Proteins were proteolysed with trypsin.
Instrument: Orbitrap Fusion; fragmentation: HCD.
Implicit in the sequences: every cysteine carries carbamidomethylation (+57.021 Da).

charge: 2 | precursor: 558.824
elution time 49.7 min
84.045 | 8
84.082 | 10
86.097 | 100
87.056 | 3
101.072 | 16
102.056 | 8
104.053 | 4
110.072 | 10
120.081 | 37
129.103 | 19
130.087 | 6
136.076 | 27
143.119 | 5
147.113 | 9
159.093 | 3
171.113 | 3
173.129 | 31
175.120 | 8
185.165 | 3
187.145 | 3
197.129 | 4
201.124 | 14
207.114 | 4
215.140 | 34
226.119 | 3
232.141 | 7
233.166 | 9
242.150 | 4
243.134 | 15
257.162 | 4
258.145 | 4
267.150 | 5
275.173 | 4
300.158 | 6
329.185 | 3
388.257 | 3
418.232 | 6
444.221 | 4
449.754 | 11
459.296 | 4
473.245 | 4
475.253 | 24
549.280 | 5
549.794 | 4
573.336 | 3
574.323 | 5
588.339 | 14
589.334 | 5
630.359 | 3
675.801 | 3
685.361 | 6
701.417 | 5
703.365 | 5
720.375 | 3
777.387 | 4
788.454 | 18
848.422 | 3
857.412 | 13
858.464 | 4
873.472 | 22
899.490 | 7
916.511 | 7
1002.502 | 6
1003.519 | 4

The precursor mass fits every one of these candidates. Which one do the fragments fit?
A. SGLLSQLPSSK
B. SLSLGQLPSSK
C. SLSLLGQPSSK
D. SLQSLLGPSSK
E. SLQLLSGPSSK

Candidate D: SLQSLLGPSSK. b and y ions matched in the spectrum: 3 for A, 4 for B, 4 for C, 9 for D and 7 for E.

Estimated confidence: 90%
Annotation: 86.097 [Imm-L/I] | 173.129 [a2] | 475.253 [y5] | 129.103 [y1-H2O] | 788.454 [y8] | 101.072 [Imm-Q] | 588.339 [y6] | 201.124 [b2] | 449.754 [y9-H2O^2] | 84.082 [Imm-K-NH3] | 147.113 [y1] | 84.045 [Imm-Q-NH3] | 916.511 [y9] | 899.490 [y9-NH3] | 418.232 [y4] | 130.087 [y1-NH3] | 701.417 [y7] | 329.185 [b3]